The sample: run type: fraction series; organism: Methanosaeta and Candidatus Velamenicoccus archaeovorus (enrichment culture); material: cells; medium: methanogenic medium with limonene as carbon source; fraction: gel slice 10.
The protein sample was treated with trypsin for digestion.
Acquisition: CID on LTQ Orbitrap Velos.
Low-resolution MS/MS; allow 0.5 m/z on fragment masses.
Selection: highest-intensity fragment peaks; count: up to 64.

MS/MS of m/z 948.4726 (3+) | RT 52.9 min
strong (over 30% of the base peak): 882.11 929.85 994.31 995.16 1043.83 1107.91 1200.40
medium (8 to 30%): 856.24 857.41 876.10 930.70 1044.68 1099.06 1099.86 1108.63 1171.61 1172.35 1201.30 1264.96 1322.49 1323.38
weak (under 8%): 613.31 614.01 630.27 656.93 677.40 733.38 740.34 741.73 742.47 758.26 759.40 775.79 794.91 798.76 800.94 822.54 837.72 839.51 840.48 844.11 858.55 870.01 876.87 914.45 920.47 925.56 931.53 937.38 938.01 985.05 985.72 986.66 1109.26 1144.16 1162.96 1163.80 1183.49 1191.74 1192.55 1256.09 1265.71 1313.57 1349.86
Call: SLDEGQQVEFDIEQGPKGEQAVNVVK (99%)
Elemental formula: C122H195N33O45 | Error: -0.9 ppm | Bonds covered: 10 of 25
Peak identities: [(677.40, "y13++"), (856.24, "y16++ +DIE"), (929.85, "y17++ +F"), (994.31, "y18++ +E"), (1043.83, "y19++ +V"), (1171.61, "y21++ +QQ"), (1200.40, "y22++ +G"), (1264.96, "y23++ +E"), (1322.49, "y24++ +D"), (882.11, "y24+++"), (630.27, "b6+"), (758.26, "b7+ +Q"), (925.56, "y9-H2O+"), (876.10, "y24-H2O+++ or y24-NH3+++"), (1107.91, "y20++ or b20++")]